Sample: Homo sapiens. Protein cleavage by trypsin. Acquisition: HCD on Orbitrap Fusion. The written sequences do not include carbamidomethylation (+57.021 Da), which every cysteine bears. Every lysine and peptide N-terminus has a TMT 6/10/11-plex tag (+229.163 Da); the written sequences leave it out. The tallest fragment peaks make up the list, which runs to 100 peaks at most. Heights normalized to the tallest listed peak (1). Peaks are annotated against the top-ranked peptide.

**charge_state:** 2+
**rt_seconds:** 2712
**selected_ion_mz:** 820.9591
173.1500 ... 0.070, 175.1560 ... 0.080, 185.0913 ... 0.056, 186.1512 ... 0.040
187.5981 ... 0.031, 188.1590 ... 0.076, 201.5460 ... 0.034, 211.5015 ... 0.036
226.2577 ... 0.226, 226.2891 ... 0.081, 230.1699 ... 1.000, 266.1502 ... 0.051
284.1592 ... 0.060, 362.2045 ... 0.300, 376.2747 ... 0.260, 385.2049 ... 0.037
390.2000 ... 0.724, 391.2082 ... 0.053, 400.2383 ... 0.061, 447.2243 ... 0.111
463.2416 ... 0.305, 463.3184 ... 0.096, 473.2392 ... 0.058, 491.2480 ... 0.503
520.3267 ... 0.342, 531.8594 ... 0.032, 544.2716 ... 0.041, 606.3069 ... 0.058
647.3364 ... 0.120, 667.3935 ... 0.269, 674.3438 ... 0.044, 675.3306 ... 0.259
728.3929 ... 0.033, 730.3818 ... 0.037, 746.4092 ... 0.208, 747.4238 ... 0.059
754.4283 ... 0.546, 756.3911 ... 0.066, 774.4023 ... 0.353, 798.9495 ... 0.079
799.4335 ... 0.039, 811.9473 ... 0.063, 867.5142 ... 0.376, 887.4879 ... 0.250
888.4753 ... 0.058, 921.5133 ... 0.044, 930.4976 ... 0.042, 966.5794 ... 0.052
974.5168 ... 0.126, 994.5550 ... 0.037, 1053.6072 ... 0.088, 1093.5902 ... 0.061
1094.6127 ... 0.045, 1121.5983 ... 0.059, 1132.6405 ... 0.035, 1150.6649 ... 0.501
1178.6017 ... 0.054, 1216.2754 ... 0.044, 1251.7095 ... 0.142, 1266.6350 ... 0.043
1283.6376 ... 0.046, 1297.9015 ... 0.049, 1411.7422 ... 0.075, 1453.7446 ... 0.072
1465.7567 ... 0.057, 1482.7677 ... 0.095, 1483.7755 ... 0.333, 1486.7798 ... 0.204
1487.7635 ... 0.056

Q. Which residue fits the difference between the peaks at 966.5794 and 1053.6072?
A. A residue mass of 87.0320, that of serine (S), matches the observed gap of 87.0278.

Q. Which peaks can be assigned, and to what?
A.
230.1699 intact tag
390.2000 b1+
754.4283 y5+
491.2480 b2+
1150.6649 y9+
867.5142 y6+
774.4023 b5+
520.3267 y3+
362.2045 a1+
667.3935 y4+
376.2747 y1+
675.3306 b4+
887.4879 b6+
746.4092 a5+
1251.7095 y10+
974.5168 b7+
647.3364 a4+
1053.6072 y8+
756.3911 b5-H2O+
811.9473 prec-H2O++
1093.5902 a8+
284.1592 int(PSV)
1121.5983 b8+
473.2392 b2-H2O+
185.0913 int(PS)
1178.6017 b9+
966.5794 y7+
266.1502 int(PSV-H2O)
385.2049 int(TPSV)
1132.6405 y9-H2O+

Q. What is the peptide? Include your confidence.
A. CTPSVISFGSK - 99%

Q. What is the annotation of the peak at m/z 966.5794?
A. Ion y7+ is the peak at m/z 966.5794: the last 7 residues (VISFGSK), charge 1+.

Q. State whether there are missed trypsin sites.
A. No, none.

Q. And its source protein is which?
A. Heat shock protein 105 kDa (HSPH1, Q92598), residues 34 to 44.